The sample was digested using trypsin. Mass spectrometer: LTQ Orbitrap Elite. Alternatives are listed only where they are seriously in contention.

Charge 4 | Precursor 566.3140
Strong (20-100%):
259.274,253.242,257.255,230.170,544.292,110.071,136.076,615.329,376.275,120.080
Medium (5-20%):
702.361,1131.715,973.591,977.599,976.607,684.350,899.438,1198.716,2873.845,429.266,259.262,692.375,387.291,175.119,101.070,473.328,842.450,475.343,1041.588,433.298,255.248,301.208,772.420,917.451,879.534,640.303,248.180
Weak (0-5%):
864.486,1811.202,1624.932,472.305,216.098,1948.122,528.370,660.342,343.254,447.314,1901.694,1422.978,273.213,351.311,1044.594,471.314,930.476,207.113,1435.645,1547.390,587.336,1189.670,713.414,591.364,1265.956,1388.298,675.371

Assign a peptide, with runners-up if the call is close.
- (tmt)-AQDASQSFYSSQK(tmt)K(tmt), firm, 99%

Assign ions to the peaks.
Q immonium 101.070, F immonium 120.080, Y immonium 136.076, intact tag 230.170, a1 273.213, b1 301.208, y1 376.275, b2 429.266, b3 544.292, a4 587.336, b4 615.329, b5-H2O 684.350, b5 702.361, b7-H2O 899.438, b7 917.451, y6 1198.716

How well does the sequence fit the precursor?
The m/z calculates to 566.3138, so the error is +0.4 ppm.